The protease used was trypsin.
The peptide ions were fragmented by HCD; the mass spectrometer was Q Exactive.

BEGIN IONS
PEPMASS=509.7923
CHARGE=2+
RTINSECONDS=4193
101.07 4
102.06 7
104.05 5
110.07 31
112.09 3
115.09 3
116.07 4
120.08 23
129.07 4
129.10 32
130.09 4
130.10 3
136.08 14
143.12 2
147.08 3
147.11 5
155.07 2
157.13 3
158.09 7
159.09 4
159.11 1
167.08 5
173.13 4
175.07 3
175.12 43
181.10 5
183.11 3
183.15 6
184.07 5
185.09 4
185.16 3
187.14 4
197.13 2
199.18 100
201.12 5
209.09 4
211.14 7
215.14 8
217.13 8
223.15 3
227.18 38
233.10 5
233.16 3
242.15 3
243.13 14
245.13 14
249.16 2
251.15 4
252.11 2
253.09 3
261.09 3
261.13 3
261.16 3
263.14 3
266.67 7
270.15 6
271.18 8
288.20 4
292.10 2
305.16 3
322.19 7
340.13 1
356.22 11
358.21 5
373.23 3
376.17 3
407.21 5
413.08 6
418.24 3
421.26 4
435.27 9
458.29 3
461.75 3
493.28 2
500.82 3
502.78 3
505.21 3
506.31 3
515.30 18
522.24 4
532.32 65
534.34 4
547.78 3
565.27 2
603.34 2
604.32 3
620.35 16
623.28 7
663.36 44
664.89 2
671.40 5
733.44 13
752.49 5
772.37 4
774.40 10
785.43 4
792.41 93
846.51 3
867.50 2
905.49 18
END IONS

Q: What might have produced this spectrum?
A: LLEMPFIR
How sure: 99%

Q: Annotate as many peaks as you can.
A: 102.06 is immonium E; 104.05 is immonium M; 112.09 is immonium R-NH3; 120.08 is immonium F; 158.09 is y_1-NH3; 175.12 is y_1; 199.18 is a_2; 215.14 is int. LE-CO; 217.13 is int. PF-CO; 227.18 is b_2; 233.10 is int. EM-CO; 233.16 is int. FI-CO; 243.13 is int. LE; 245.13 is int. PF; 261.09 is int. EM; 261.16 is int. FI; 266.67 is y_4 2+; 271.18 is y_2-NH3; 288.20 is y_2; 356.22 is b_3; 358.21 is int. PFI; 376.17 is int. MPF; 418.24 is y_3-NH3; 435.27 is y_3; 505.21 is int. EMPF; 515.30 is y_4-NH3; 532.32 is y_4; 663.36 is y_5; 774.40 is y_6-H2O; 792.41 is y_6; 905.49 is y_7

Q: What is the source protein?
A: mitogen-activated protein kinase kinase (Mkk4, Q7KPX5), residues 381 to 388.